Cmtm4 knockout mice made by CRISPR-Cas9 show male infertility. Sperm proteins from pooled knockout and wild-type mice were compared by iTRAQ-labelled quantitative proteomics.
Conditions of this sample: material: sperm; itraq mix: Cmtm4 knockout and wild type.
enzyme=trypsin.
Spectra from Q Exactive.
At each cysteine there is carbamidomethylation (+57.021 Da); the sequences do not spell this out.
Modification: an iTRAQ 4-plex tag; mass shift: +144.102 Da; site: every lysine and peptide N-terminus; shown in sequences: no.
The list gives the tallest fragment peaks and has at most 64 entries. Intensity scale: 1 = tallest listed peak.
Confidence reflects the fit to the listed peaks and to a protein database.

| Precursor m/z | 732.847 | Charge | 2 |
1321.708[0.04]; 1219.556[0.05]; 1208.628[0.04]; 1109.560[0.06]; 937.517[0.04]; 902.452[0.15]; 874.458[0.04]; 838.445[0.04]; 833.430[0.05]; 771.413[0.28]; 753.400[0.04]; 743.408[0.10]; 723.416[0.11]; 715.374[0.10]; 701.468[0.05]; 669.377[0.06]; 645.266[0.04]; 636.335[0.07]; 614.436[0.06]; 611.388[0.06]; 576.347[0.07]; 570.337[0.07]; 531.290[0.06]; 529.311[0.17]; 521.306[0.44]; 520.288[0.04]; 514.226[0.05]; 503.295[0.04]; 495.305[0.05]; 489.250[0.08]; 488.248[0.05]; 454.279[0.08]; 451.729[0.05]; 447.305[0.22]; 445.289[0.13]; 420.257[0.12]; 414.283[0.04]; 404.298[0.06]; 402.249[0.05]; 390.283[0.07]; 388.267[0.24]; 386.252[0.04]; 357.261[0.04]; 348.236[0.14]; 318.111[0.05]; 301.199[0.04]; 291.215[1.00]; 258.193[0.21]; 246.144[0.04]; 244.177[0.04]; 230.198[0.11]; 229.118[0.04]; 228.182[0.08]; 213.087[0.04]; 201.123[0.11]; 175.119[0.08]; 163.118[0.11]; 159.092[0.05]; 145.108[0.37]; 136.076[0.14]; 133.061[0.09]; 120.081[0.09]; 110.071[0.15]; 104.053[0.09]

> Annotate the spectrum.
imm(M) = 104.053; y1 = 133.061; intact tag = 145.108; y2-NH3 = 229.118; a1 = 230.198; y2 = 246.144; b1 = 258.193; a3 = 414.283; b4 = 570.337; b6-H2O = 753.400; b6 = 771.413; a7 = 874.458; b7 = 902.452; b10 = 1219.556

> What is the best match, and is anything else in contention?
LPSQSNMMADIN
Confidence in the match: very strong
Not ruled out: n/a

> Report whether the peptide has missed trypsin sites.
No site was missed.